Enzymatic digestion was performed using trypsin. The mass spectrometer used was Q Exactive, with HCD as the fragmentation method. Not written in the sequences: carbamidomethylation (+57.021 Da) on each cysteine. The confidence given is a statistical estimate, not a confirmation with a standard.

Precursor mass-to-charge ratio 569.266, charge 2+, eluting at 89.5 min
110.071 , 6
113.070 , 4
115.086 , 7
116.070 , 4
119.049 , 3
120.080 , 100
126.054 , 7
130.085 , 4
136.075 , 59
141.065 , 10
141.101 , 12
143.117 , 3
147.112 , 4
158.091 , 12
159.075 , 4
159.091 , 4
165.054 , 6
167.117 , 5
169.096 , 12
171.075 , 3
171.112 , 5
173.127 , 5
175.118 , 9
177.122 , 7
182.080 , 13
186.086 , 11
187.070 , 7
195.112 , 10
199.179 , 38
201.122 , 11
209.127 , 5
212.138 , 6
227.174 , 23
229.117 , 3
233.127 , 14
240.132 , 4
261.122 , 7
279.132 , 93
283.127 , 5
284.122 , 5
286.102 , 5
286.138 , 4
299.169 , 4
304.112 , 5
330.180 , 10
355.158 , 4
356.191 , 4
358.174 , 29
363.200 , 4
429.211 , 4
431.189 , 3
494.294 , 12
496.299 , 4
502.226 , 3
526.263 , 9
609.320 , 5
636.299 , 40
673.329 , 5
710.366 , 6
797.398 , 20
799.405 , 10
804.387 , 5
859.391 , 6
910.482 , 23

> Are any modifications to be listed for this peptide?
No, none.

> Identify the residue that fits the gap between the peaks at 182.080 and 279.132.
The gap is 97.052, which matches proline (P), residue mass 97.053.

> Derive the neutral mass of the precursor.
M = (m/z − 1.00728) × 2 = 1136.517 Da.

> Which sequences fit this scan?
ADFPAPPYPY, probability 0.99

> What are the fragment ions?
F immonium 120.080, Y immonium 136.075, internal-PA-CO 141.101, a2 159.075, internal-PP-CO 167.117, internal-PA 169.096, y1 182.080, b2 187.070, internal-PP 195.112, y2-H2O 261.122, y2 279.132, internal-PPY 358.174, internal-PAPP 363.200, internal-APPY 429.211, b4 431.189, b5 502.226, internal-PAPPY 526.263, y5 636.299, y7 804.387, b8 859.391

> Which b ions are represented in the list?
b2, b4, b5 and b8.

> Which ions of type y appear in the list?
y1, y2, y5 and y7.